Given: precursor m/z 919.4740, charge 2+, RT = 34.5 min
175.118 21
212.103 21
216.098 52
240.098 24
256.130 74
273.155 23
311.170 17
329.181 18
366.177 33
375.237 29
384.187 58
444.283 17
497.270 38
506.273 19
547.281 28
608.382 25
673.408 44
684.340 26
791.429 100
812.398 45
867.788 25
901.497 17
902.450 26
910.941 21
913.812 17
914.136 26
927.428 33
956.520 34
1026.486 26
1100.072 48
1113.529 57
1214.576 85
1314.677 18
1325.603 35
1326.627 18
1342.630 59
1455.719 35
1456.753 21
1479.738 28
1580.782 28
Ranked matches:
1) NVPNVTEQPLISAGENR [90%]
Modified residues: none
Formula: C77H128N24O28
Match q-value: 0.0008
Organism: Bos taurus
Observed mass: 1836.933 Da
Order taken from the database: N1-P3, N4-V5, T6-Q8, P9-N16
Fragment assignments: y1 at 175.118; y9 at 956.520; y12 at 1314.677; b3 at 311.170; b5-H2O at 506.273

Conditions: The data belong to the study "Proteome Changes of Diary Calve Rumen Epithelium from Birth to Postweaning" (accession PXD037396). The sample derives from Bos taurus. Rumen epithelium ground in liquid nitrogen, lysed in urea buffer, reduced, alkylated, acetone precipitated, trypsin digested and C18 desalted. Label-free nanoLC-MS/MS on a C18 column with a Q Exactive HF, data-dependent top-40 HCD. Sample details: strain: Holstein; material: rumen epithelium. Protease used: trypsin. The fragmentation method was HCD, and the measurements were made on Q Exactive HF.